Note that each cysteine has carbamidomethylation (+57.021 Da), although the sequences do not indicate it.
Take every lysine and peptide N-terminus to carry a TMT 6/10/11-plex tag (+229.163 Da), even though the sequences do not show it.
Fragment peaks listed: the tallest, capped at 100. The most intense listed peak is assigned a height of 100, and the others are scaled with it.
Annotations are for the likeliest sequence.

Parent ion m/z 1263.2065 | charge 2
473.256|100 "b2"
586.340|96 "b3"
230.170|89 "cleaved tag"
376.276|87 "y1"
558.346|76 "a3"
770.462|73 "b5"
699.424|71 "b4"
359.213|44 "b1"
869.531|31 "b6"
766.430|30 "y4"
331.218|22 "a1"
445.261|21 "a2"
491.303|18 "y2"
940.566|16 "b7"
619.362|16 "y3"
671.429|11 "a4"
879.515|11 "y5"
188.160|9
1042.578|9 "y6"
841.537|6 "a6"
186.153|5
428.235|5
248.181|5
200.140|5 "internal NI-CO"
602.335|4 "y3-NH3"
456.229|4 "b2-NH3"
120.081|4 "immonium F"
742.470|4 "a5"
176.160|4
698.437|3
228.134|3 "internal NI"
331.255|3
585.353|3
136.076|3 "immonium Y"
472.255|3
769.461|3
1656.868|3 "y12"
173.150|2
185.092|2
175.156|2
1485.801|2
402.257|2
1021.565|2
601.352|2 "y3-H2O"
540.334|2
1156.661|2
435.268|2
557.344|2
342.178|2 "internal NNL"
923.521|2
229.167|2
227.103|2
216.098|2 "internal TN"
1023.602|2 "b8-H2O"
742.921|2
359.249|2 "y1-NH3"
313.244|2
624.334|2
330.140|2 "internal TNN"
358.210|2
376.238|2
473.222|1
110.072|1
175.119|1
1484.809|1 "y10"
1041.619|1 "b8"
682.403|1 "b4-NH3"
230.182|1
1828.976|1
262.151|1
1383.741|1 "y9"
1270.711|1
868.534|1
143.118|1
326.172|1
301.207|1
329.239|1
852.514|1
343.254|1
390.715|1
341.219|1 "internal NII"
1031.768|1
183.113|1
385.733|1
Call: ENIIAVATTNNLYIFQDK
Match probability: 99%
Mods: only the fixed ones | Monoisotopic mass: 2524.3943 Da | Mass error: +1.6 ppm | Explained intensity: 90% | Bonds covered: 15 of 17 | From protein: Serine/threonine-protein phosphatase 2A 55 kDa regulatory subunit B alpha isoform (Ppp2r2a, Q6P1F6) | Neutral mass: 2524.398 Da | Order not shown by the fragments: N10-L12

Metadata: The specimen is from Mus musculus. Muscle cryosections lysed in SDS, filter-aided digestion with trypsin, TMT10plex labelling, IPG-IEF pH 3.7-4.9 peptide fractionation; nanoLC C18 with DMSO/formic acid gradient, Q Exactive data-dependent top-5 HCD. Recorded for this sample: strain: C57BL/6 background; material: tibialis anterior muscle; health: mixed: healthy and Duchenne muscular dystrophy models; multiplexed genotypes: wild type, mdx, mdx52 (3 mice each); fraction: IEF fraction 37. Digested with trypsin. The fragmentation method was HCD, and the measurements were made on Q Exactive.